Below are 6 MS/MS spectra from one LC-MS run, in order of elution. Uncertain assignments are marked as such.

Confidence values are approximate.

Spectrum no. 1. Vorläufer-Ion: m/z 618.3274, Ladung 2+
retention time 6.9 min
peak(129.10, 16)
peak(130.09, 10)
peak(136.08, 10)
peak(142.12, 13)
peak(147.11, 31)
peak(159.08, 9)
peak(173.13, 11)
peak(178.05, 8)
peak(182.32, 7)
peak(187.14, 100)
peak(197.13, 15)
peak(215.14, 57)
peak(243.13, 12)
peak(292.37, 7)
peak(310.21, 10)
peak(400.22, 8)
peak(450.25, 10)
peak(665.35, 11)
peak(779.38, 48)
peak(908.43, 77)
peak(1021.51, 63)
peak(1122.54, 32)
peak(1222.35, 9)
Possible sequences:
#1 ITIQ[Deamidated]NNTTTTK: 0.98
Molecular formula: C51H90N14O21
Monoisotopic mass: 1234.6405 Da
Fragment annotation: 129.10 -> y(1)-H2O, 130.09 -> y(1)-NH3, 147.11 -> y(1), 187.14 -> a(2), 197.13 -> b(2)-H2O, 215.14 -> b(2), 243.13 -> internal-IQ[Deamidated], 310.21 -> b(3)-H2O, 450.25 -> y(4), 665.35 -> y(6), 779.38 -> y(7), 908.43 -> y(8), 1021.51 -> y(9), 1122.54 -> y(10)

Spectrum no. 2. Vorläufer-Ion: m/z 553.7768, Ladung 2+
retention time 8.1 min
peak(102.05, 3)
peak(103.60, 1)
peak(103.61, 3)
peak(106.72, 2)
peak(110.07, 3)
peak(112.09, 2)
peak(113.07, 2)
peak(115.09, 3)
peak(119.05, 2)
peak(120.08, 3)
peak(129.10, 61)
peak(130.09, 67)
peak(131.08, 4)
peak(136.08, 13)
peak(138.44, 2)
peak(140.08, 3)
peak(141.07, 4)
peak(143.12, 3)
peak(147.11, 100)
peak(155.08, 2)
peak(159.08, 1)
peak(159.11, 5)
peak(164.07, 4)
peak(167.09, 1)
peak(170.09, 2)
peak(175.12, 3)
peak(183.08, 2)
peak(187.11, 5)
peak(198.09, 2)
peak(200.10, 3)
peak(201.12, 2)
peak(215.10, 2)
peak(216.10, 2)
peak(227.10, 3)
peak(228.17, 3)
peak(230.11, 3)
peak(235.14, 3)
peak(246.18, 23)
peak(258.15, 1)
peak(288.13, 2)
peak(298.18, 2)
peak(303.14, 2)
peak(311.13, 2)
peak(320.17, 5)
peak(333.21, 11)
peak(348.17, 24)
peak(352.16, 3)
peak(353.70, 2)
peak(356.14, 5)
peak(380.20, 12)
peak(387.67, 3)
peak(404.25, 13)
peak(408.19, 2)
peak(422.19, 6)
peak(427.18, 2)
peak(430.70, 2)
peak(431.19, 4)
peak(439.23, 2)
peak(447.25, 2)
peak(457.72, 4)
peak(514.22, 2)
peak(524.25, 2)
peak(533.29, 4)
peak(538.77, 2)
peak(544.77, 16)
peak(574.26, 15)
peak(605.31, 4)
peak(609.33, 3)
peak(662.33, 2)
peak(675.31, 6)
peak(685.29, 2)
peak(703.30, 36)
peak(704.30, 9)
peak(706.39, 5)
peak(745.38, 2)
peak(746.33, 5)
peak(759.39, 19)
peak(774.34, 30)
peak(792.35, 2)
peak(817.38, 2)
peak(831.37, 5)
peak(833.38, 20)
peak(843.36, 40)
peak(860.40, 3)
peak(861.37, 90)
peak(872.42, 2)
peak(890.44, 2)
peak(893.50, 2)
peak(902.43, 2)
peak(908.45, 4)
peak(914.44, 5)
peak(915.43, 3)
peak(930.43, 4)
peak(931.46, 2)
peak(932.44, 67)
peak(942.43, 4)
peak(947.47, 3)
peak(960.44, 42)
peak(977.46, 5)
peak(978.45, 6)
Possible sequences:
#1 [Formyl]-YRPEEASVK: 0.85
#2 anything else: 0.15
Molecular formula: C48H75N13O17
Monoisotopic mass: 1105.5404 Da
Fragment annotation: 102.05 -> Imm-E, 112.09 -> Imm-R-NH3, 129.10 -> y(1)-H2O, 130.09 -> y(1)-NH3, 131.08 -> internal-AS-CO, 136.08 -> Imm-Y, 141.07 -> internal-AS-H2O, 147.11 -> y(1), 159.08 -> internal-AS, 159.11 -> internal-SV-CO, 164.07 -> a(1), 187.11 -> internal-SV, 227.10 -> internal-PE, 228.17 -> y(2)-H2O, 246.18 -> y(2), 258.15 -> y(5)-H2O^2+, 320.17 -> a(2), 333.21 -> y(3), 348.17 -> b(2), 352.16 -> b(5)^2+, 356.14 -> internal-PEE, 380.20 -> y(7)^2+, 387.67 -> b(6)^2+, 404.25 -> y(4), 422.19 -> b(7)-H2O^2+, 427.18 -> internal-PEEA, 431.19 -> b(7)^2+, 533.29 -> y(5), 544.77 -> prec-H2O^2+, 574.26 -> b(4), 662.33 -> y(6), 675.31 -> a(5), 685.29 -> b(5)-H2O, 703.30 -> b(5), 759.39 -> y(7), 774.34 -> b(6), 833.38 -> a(7), 843.36 -> b(7)-H2O, 861.37 -> b(7), 932.44 -> a(8), 942.43 -> b(8)-H2O, 960.44 -> b(8)

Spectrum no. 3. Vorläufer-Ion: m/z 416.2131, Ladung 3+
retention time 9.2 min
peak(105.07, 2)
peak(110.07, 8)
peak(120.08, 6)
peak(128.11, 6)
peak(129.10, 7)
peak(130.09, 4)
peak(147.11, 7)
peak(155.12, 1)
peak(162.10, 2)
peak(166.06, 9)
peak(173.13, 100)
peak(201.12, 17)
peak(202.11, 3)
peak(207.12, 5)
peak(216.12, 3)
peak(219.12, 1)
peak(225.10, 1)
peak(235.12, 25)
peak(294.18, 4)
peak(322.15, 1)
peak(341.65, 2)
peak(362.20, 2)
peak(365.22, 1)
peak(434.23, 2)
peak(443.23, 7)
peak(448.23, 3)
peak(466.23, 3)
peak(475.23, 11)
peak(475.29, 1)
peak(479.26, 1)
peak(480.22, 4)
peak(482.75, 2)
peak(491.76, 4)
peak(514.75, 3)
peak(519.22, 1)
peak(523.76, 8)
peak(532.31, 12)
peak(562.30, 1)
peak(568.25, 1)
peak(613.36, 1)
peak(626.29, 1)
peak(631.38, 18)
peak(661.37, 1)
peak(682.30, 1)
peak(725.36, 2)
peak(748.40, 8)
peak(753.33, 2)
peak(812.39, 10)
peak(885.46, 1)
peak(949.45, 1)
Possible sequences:
#1 SIPHSVM[Oxidation]NAFK: 0.99
Molecular formula: C55H87N15O16S
Monoisotopic mass: 1245.6176 Da
Fragment annotation: 110.07 -> Imm-H, 120.08 -> Imm-F, 129.10 -> y(1)-H2O, 130.09 -> y(1)-NH3, 147.11 -> y(1), 173.13 -> a(2), 201.12 -> b(2), 207.12 -> internal-PH-CO, 225.10 -> internal-HS, 235.12 -> internal-PH, 294.18 -> y(2), 322.15 -> internal-PHS, 365.22 -> y(3), 443.23 -> y(8)-CH4SO^2+, 466.23 -> y(8)-H2O^2+, 475.23 -> y(8)^2+, 479.26 -> y(4), 491.76 -> y(9)-CH4SO^2+, 514.75 -> y(9)-H2O^2+, 523.76 -> y(9)^2+, 562.30 -> y(5)-CH4SO, 568.25 -> internal-PHSVM[Oxidation], 626.29 -> y(5), 661.37 -> y(6)-CH4SO, 682.30 -> internal-PHSVM[Oxidation]N, 725.36 -> y(6), 748.40 -> y(7)-CH4SO, 812.39 -> y(7), 885.46 -> y(8)-CH4SO, 949.45 -> y(8)

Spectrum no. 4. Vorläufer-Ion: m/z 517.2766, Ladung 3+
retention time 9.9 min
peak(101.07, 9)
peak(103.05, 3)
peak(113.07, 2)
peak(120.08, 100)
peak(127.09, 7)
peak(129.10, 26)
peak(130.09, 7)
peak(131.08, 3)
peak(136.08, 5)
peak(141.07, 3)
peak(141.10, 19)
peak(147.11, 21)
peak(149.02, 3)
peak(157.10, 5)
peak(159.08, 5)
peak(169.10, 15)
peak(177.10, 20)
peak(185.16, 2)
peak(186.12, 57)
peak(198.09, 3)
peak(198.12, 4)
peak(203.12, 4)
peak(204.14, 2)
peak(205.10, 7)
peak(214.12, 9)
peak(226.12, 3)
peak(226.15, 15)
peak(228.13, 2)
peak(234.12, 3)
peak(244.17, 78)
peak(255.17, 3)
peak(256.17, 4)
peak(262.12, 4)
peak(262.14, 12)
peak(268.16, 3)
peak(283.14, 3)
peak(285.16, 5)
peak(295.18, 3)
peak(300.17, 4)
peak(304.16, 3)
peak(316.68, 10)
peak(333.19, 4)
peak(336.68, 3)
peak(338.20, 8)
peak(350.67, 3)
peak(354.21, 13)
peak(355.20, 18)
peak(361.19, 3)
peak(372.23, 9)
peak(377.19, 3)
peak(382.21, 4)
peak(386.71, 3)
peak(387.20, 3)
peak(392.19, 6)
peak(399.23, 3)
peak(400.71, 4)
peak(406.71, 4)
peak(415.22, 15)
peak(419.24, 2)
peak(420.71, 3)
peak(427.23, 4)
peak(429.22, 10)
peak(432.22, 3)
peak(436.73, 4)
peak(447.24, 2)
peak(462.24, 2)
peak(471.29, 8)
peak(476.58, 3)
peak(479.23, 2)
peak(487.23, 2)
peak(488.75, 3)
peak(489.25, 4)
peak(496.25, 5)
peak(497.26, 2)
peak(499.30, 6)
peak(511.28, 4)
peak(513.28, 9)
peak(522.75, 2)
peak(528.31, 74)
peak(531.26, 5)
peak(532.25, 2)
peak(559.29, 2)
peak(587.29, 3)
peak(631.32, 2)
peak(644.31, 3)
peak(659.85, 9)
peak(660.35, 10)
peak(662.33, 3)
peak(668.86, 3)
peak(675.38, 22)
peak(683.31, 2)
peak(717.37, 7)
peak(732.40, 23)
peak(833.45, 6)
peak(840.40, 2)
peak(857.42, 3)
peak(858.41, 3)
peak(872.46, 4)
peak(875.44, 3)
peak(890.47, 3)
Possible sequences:
#1 NVK[Carbamidomethyl]NFGTGFGVQPK: 0.70
#2 [Carbamidomethyl]-NVKNFGTGFGVQPK: 0.15
Fragment annotation (top candidate): 101.07 -> Imm-Q, 120.08 -> Imm-F, 129.10 -> y(1)-H2O, 130.09 -> y(1)-NH3, 131.08 -> internal-GT-CO, 141.07 -> internal-GT-H2O, 147.11 -> y(1), 157.10 -> internal-GV, 159.08 -> internal-GT, 177.10 -> internal-FG-CO, 186.12 -> a(2), 198.12 -> internal-QP-CO, 205.10 -> internal-FG, 214.12 -> b(2), 226.12 -> internal-QP, 226.15 -> y(2)-H2O, 228.13 -> internal-VQ, 234.12 -> internal-NF-CO, 244.17 -> y(2), 262.12 -> internal-NF, 285.16 -> internal-GVQ, 300.17 -> internal-K[Carbamidomethyl]N, 304.16 -> internal-FGV, 338.20 -> y(6)^2+, 350.67 -> b(6)-NH3^2+, 354.21 -> y(3)-H2O, 355.20 -> y(3)-NH3, 361.19 -> internal-GFGV, 372.23 -> y(3), 382.21 -> b(3)-NH3, 399.23 -> b(3), 400.71 -> b(7)-H2O^2+, 429.22 -> b(8)-H2O^2+, 432.22 -> internal-FGVQ, 436.73 -> y(9)-H2O^2+, 447.24 -> internal-K[Carbamidomethyl]NF, 471.29 -> y(4), 496.25 -> b(4)-NH3, 511.28 -> prec-H2O^3+, 513.28 -> b(4), 528.31 -> y(5), 531.26 -> b(10)-H2O^2+, 659.85 -> y(12)-H2O^2+, 660.35 -> b(5), 668.86 -> y(12)^2+, 675.38 -> y(6), 717.37 -> b(6), 732.40 -> y(7), 833.45 -> y(8), 857.42 -> b(8)-H2O, 858.41 -> b(8)-NH3, 872.46 -> y(9)-H2O, 875.44 -> b(8), 890.47 -> y(9)

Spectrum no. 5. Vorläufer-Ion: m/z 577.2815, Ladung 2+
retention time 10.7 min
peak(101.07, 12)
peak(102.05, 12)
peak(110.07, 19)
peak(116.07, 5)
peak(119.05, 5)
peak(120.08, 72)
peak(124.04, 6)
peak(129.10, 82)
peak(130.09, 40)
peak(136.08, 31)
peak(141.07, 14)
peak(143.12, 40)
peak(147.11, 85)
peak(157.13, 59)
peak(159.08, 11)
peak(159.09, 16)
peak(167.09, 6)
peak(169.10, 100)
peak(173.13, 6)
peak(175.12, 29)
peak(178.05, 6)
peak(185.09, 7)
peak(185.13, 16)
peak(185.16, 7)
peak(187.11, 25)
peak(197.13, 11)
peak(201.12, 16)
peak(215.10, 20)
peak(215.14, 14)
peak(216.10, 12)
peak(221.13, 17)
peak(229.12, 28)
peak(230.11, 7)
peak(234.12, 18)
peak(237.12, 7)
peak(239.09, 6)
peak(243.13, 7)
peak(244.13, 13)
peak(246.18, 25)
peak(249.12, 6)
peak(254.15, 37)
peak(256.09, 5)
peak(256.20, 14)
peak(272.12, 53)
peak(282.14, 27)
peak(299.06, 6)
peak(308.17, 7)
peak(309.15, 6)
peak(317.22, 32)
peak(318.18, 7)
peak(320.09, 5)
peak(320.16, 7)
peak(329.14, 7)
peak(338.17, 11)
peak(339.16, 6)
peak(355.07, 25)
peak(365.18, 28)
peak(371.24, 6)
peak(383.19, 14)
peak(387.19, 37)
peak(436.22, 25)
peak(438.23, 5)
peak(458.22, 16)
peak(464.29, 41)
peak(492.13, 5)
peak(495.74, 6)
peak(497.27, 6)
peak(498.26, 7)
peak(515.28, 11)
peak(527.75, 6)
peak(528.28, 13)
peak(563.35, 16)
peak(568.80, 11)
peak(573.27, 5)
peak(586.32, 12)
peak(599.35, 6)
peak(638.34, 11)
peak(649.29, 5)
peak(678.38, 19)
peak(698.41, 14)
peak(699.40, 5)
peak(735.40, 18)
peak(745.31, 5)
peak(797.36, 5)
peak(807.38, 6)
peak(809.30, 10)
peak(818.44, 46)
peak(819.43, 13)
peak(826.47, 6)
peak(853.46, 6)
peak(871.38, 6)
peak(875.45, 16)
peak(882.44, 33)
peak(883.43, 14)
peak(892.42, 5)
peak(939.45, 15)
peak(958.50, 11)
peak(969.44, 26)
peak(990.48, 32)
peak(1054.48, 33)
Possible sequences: unidentified

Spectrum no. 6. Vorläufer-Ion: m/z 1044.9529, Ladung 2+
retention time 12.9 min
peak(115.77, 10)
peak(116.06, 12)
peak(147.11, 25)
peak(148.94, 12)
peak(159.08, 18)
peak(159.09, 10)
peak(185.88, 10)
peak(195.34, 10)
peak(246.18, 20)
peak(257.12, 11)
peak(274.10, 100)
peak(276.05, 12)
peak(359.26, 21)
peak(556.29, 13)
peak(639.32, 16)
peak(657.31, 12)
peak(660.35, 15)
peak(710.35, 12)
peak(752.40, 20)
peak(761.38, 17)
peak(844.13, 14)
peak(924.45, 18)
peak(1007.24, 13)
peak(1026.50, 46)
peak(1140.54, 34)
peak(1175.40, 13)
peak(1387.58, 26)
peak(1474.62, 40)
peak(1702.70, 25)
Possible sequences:
#1 TGDLGGNSSC[Carbamidomethyl]SEYTD[Carbamidomethyl]ELVK: 0.40
#2 TGDLGGNSSC[Carbamidomethyl]SEYTDE[Carbamidomethyl]LVK: 0.35
#3 anything else: 0.25
Fragment annotation (top candidate): 147.11 -> y(1), 159.08 -> b(2), 246.18 -> y(2), 274.10 -> b(3), 359.26 -> y(3), 660.35 -> y(5), 761.38 -> y(6), 924.45 -> y(7), 1140.54 -> y(9), 1387.58 -> y(11), 1474.62 -> y(12), 1702.70 -> y(15)

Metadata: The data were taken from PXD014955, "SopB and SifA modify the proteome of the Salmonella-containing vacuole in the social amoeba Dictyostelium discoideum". The study's record names Dictyostelium discoideum and Salmonella enterica subsp. enterica serovar Typhimurium str. 14028S. Recorded for this sample: fraction: gel slice 7. The proteins underwent trypsin digestion. The instrument was Q Exactive, and the fragmentation method was HCD.